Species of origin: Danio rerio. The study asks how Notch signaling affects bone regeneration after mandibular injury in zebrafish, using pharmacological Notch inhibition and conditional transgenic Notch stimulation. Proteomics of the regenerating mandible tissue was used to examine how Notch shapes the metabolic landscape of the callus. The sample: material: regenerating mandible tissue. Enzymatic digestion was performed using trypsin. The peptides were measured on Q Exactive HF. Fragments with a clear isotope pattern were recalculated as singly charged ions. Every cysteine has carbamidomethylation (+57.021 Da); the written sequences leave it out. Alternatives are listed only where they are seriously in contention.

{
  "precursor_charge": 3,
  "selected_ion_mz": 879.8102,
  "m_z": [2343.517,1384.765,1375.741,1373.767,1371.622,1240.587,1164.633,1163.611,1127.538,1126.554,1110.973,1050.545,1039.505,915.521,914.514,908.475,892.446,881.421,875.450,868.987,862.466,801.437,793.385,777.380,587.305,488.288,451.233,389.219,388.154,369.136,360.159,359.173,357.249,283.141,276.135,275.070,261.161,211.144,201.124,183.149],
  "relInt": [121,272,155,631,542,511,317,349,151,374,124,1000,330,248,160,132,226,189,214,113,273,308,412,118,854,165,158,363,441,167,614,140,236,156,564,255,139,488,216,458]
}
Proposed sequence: GAFLVSGIYDLQPILSTYVNEPLK
Est. probability: 90%
Elemental formula: C124H193N27O36; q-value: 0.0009; Organism: Danio rerio; Measured neutral mass: 2636.409 Da; Residues whose order the peaks leave open: G1-F3, S6-Q12, P13-L15, S16-T17, Y18-E21, P22-K24
Peak assignments:
- 357.249: y3
- 862.466: y7
- 1050.545: y9
- 1373.767: y12
- 276.135: b3
- 389.219: b4
- 488.288: b5